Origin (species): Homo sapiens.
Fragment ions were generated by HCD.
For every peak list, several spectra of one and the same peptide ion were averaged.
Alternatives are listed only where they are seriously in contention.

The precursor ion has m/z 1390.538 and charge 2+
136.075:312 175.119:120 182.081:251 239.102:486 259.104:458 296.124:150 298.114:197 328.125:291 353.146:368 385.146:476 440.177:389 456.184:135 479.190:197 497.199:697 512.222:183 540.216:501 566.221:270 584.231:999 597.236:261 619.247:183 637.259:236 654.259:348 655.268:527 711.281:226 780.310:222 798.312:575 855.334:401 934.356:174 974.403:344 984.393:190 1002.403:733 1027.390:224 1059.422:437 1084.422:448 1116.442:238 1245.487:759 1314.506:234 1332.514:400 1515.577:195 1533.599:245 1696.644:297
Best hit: GGSGGSHGGGSGFGGESGGSYGGGEEASGSGGGY
Confidence: high
Modifications: none | Formula: C110H154N36O50 | Share of listed intensity explained: 93% | Protein's organism: Homo sapiens | Order taken from the database: G1-G4, G5-H7, G18-S20
Annotation:
136.08,immonium Y
182.08,y1
239.10,y2
259.10,b4
296.12,y3
298.11,b5-H2O
353.15,y4
385.15,b6-H2O
440.18,y5
479.19,y6-H2O
497.20,y6
512.22,a7
540.22,b7
566.22,y7-H2O
584.23,y7
597.24,b8
637.26,y8-H2O
654.26,b9
655.27,y8
711.28,b10
798.31,b11
855.33,b12
934.36,b24++
974.40,a13
984.39,b13-H2O
1002.40,b13
1027.39,y12
1059.42,b14
1084.42,y13
1116.44,b15
1245.49,b16
1314.51,b17-H2O
1332.51,b17
1515.58,b20-H2O
1533.60,b20
1696.64,b21